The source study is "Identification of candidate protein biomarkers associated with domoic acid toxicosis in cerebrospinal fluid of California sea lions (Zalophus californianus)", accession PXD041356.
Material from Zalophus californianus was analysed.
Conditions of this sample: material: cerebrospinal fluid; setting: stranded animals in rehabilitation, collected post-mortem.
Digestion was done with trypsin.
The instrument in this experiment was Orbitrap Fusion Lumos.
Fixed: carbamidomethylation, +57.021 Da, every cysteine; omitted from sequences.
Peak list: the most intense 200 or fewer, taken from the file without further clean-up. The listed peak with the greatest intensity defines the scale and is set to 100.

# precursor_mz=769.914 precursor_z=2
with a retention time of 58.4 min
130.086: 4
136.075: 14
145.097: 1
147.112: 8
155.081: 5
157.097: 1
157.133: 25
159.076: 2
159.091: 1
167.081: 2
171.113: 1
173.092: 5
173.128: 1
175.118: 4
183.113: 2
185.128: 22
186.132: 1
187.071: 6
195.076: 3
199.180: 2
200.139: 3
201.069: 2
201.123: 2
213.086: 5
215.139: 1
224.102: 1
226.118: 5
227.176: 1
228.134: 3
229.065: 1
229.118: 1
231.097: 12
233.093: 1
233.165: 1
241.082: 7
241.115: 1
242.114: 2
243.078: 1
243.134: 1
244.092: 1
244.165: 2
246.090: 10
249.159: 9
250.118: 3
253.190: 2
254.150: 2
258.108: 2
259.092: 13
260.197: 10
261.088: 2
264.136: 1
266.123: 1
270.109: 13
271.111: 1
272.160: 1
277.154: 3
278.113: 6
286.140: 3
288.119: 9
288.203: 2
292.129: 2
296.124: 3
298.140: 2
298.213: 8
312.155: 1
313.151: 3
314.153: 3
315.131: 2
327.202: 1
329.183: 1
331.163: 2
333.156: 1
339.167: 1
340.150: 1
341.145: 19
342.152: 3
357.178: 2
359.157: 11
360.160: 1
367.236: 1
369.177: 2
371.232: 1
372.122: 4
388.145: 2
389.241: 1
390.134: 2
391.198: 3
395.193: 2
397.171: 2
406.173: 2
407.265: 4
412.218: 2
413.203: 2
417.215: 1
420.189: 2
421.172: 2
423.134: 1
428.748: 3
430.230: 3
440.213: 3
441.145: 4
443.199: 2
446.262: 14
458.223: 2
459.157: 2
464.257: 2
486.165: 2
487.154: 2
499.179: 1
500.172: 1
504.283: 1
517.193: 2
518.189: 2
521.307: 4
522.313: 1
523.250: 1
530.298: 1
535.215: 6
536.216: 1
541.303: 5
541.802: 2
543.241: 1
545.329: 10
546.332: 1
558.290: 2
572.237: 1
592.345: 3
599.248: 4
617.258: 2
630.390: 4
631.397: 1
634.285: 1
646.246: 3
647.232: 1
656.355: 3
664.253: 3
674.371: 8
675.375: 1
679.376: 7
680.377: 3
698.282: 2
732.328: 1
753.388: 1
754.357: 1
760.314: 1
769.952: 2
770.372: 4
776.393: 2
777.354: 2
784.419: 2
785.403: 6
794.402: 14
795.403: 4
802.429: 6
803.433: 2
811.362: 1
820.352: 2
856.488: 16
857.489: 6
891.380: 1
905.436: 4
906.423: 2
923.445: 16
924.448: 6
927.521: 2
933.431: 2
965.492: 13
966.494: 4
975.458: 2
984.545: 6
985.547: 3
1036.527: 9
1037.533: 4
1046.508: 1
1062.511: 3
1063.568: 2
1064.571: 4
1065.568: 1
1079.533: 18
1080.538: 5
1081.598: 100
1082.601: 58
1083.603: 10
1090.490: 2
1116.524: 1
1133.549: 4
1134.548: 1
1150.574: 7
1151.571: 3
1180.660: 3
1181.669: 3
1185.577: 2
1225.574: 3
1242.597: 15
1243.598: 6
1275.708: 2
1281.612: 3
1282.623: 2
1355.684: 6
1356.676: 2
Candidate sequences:
1. GETAVPGAPEALSALR: 0.99
Mods: none
Formula: C66H111N19O23
Calculated mass: 1537.8100 Da
Matched intensity: 35%
Backbone bonds with an ion: 10 of 15
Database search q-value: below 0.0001
Organism: Zalophus californianus
Precursor neutral mass: 1537.813 Da
Order taken from the database: G1-E2, P9-E10, A11-A14
Interpreted peaks: 1081.598 y11; 1082.601 y11 isotope; 341.145 b4-H2O; 856.488 y8; 270.109 b3-H2O; 359.157 b4; 1083.603 y11 2nd isotope; 288.119 b3; 187.071 b2; 984.545 y10; 857.489 y8 isotope; 226.118 int PGA; 541.303 y11^2+; 630.390 y6; 175.118 y1; 1064.571 y11-NH3; 428.748 y8^2+; 985.547 y10 isotope; 1180.660 y12; 440.213 b5-H2O; 342.152 b4-H2O isotope; 1181.669 y12 isotope; 430.230 a5; 331.163 a4; 369.177 int APEA; 288.203 y2; 541.802 y11^2+ isotope; 458.223 b5; 159.076 a2; 298.140 int APE; 927.521 y9; 254.150 int VPG; 272.160 int TAV; 1065.568 y11-NH3 isotope; 360.160 b4 isotope; 523.250 int PGAPEA; 631.397 y6 isotope; 271.111 b3-H2O isotope
Probably mixed in: EEMNLEDSANFIK (2+), giving 147.112 y1; 259.092 b2; 260.197 y2; 390.134 b3; 407.265 y3; 521.307 y4; 592.345 y5; 617.258 b5; 679.376 y6; 794.402 y7; 923.445 y8; 1036.527 y9; 1150.574 y10; 1281.612 y11